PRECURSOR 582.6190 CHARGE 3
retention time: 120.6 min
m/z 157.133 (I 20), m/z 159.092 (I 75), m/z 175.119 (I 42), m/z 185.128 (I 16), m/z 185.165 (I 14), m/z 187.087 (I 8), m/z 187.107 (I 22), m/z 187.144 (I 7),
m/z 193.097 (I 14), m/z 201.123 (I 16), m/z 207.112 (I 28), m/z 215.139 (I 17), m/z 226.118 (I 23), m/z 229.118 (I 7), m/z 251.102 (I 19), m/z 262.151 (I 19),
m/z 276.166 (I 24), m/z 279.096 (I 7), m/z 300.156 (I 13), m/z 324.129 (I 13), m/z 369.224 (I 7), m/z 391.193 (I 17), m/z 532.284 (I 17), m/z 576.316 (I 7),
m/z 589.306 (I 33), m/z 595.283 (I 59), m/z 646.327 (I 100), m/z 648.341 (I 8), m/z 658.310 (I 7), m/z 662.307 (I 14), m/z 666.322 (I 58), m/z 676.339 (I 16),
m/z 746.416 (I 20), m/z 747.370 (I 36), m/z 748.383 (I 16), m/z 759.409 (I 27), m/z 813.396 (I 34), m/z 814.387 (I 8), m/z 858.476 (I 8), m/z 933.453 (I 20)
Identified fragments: 646.327 [y8], 175.119 [y1], 747.370 [y15-H2O++], 589.306 [y7], 207.112 [a2], 759.409 [y9], 532.284 [y6], 858.476 [y10]
Top candidate: SFDYDLFVIGGGSGGVR (probable, 90%)
Mods: none
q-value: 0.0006
Neutral mass: 1744.835 Da
Order taken from the database: S1-F7, G12-V16
Apparently also in the isolation window: EGHPALAAWFAGFESR [z=3] - 262.151 [y2], 324.129 [b3], 391.193 [y3], 595.283 [y5], 666.322 [y6], 676.339 [b7], 933.453 [b9]

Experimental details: The study covers Alteromonas macleodii and Ruegeria pomeroyi DSS-3. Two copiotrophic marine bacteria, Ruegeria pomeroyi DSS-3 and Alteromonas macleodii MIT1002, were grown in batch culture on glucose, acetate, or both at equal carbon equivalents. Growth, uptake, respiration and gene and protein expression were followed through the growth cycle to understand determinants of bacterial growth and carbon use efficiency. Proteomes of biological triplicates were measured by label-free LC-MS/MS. Experimental condition: strain: DSS-3; material: cells; medium: acetate. Enzyme used for proteolysis: trypsin. Instrument: Orbitrap Fusion.